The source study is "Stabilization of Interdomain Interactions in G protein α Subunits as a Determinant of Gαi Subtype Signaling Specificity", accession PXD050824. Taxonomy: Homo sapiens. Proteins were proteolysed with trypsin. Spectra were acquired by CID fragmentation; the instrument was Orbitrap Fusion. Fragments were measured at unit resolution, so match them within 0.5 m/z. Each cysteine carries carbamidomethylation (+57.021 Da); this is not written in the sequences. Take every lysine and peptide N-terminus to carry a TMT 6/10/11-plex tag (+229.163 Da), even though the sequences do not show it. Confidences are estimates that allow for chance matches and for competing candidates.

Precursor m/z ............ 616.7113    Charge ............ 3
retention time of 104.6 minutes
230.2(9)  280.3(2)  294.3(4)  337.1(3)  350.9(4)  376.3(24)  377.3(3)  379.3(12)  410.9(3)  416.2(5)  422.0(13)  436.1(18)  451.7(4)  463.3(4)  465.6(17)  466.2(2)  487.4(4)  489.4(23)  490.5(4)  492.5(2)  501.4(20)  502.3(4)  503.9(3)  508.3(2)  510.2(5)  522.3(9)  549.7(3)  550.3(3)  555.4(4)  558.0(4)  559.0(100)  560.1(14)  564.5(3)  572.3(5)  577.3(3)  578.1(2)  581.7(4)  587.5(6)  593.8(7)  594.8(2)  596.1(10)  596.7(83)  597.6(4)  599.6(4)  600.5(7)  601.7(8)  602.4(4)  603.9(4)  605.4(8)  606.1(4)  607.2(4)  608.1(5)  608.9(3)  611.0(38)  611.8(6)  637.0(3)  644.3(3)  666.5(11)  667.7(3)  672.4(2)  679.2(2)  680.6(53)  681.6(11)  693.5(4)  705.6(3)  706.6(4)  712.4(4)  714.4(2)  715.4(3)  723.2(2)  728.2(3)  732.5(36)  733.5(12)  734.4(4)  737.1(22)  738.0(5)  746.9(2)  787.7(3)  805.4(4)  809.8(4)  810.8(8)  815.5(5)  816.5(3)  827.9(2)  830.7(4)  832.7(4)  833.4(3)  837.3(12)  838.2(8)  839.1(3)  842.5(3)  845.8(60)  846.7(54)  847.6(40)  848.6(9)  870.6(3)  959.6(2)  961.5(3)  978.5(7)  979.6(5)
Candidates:
#1 KLGLMDNEIK [high, 99%]
Modified residues: only the fixed ones
Intensity explained: 38%
Observed mass: 1847.112 Da
Stretches of unproven order: L2-G3, N7-E8
Matched peaks: 376.3: y_1+, 489.4: y_2+, 732.5: y_4+, 978.5: y_6+, 587.5: b_1+, 379.3: b_3++, 870.6: b_4+, 436.1: b_4++, 501.4: b_5++, 559.0: b_6++, 680.6: b_8++, 737.1: b_9++, 611.0: precursor-H2O+++, 377.3: y_1+ isotope, 490.5: y_2+ isotope, 733.5: y_4+ isotope, 979.6: y_6+ isotope